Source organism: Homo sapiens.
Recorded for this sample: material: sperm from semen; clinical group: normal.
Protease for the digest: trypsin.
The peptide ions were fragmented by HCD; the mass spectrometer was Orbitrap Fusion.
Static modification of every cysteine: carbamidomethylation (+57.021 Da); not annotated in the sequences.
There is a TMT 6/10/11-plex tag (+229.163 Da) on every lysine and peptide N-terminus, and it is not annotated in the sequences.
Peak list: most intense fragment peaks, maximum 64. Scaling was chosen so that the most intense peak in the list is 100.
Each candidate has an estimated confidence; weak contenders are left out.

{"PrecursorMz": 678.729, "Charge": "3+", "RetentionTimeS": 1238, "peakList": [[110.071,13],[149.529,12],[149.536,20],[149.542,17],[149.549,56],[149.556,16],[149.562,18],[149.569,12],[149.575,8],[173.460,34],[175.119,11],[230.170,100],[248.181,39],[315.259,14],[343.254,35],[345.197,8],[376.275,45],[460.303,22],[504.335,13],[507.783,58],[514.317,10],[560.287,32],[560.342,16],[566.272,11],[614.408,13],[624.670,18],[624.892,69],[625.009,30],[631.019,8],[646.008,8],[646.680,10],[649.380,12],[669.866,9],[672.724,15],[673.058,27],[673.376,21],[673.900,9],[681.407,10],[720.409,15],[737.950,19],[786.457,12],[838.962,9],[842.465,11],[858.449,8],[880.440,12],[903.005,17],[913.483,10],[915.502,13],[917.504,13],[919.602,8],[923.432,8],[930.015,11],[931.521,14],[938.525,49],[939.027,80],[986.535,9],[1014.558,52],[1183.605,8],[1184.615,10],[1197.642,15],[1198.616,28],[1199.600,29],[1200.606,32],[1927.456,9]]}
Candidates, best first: {"SQDLLEAEGEKK": "99%"}
Modified residues: only the fixed ones
Backbone bonds with an ion: 7 of 11
Source protein: Maestro heat-like repeat-containing protein family member 7 (MROH7, Q68CQ1)
Residues: 445-456
Neutral mass: 2033.165 Da
Order not fixed by the main ion series: S1-D3, G9-K11
Explained peaks:
  376.275 y1
  919.602 y4
  460.303 y4^2+
  560.342 y6^2+
  681.407 y8^2+
  737.950 y9^2+
  560.287 b3
  673.376 b4
  786.457 b5
  915.502 b6
  986.535 b7
  672.724 precursor-H2O^3+
  673.058 precursor-NH3^3+
  230.170 tag ion